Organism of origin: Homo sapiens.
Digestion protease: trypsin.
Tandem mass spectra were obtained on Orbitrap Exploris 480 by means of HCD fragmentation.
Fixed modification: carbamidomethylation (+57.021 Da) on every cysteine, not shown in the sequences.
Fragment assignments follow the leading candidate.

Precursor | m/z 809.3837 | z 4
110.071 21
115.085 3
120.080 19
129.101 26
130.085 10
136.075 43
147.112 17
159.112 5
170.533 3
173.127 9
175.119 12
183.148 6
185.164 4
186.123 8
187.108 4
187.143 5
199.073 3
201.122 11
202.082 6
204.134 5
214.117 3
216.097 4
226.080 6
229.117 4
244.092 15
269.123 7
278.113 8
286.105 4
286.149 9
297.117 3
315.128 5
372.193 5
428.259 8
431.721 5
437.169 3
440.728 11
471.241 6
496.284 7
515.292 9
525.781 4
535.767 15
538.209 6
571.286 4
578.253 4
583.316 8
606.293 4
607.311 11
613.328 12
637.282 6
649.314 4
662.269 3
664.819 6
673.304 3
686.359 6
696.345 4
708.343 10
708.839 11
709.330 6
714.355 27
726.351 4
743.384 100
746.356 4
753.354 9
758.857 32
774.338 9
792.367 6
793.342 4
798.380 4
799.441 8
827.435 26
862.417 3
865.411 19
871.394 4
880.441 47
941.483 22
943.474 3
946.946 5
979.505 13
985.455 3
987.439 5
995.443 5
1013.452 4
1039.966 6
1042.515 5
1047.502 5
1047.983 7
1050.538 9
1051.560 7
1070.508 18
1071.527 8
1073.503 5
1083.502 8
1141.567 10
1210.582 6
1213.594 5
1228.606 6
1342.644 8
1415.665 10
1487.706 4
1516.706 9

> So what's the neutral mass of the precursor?
3233.506 Da, from (m/z − 1.00728) × 4.

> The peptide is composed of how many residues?
The peptide is 29 residues long.

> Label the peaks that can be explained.
175.119 y1
428.259 y4
515.292 y5
743.384 y7
372.193 y7²⁺
880.441 y8
440.728 y8²⁺
979.505 y9
1050.538 y10
525.781 y10²⁺
1213.594 y11
607.311 y11²⁺
664.819 y12²⁺
1415.665 y13
708.343 y13²⁺
1516.706 y14
758.857 y14²⁺
865.411 y16²⁺
946.946 y17²⁺
1047.502 y19²⁺
286.149 b2
496.284 b4
583.316 b5
714.355 b6
827.435 b7
941.483 b8
471.241 b8²⁺
1070.508 b9
535.767 b9²⁺
1141.567 b10
571.286 b10²⁺
1228.606 b11
1342.644 b12
753.354 b13²⁺
726.351 y7-NH3
862.417 y8-H2O
431.721 y8-H2O²⁺
995.443 y18-NH3²⁺
269.123 b2-NH3
696.345 b6-H2O
1210.582 b11-H2O
606.293 b11-NH3²⁺
1487.706 b13-H2O
686.359 a6
799.441 a7
173.127 internal IS-CO
186.123 internal NV-CO
201.122 internal IS
202.082 internal SN
214.117 internal NV
216.097 internal NE-CO
226.080 internal NE-H2O
244.092 internal NE
278.113 internal NY
297.117 internal NEA-H2O
315.128 internal NEA
110.071 imm H
136.075 imm Y
708.839 y13²⁺+i

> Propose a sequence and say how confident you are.
ERPISMINEASNYNVTSDYAVHPMSPVGR
Certainty: 0.99
Could also be: n/a